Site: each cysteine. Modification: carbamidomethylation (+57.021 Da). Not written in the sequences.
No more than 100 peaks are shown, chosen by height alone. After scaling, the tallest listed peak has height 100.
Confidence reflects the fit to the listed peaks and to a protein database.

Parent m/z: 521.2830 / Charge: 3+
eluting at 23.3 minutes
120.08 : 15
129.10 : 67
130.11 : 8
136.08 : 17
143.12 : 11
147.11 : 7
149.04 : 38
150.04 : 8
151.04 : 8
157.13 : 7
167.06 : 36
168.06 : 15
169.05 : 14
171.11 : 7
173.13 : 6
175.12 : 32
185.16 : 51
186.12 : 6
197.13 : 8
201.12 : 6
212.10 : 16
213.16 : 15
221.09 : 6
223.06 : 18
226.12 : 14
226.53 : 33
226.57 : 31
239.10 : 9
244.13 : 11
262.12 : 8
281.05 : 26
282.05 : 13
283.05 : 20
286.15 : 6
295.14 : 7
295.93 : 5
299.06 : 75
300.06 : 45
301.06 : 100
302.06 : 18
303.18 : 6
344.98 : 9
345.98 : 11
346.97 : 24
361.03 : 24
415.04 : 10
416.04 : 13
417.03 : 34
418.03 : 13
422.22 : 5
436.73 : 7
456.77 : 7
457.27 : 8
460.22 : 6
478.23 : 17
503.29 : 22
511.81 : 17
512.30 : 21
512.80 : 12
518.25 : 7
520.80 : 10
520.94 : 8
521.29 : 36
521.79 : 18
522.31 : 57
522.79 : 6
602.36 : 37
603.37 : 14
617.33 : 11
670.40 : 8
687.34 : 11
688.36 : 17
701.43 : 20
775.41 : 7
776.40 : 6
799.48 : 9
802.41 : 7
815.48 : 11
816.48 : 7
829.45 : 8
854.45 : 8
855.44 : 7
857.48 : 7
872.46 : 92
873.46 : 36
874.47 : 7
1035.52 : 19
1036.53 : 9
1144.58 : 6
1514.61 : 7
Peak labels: imm Y 136.08, y_1+ 175.12, a_2+ 185.16, b_2+ 213.16, y_2-NH3+ 286.15, y_2+ 303.18, y_8++ 436.73, int(ADKY) 478.23, y_5+ 617.33, y_7+ 775.41, y_8-H2O+ 854.45, y_8-NH3+ 855.44, y_8+ 872.46, y_8+ M+1 873.46, y_8+ M+2 874.47, y_9+ 1035.52, y_9+ M+1 1036.53
Proposed sequence: VLADKYPSATNVQR, 98%
Modifications: none; Bonds covered: 7 of 13; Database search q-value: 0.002; Precursor neutral mass: 1560.827 Da; Residues the ladder does not order: V1-L2, A3-K5, S8-A9, T10-V12

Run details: Sample details: material: tomb wall material. Enzymatic digestion was performed using trypsin. Acquisition details: instrument Orbitrap Exploris 480, fragmentation HCD.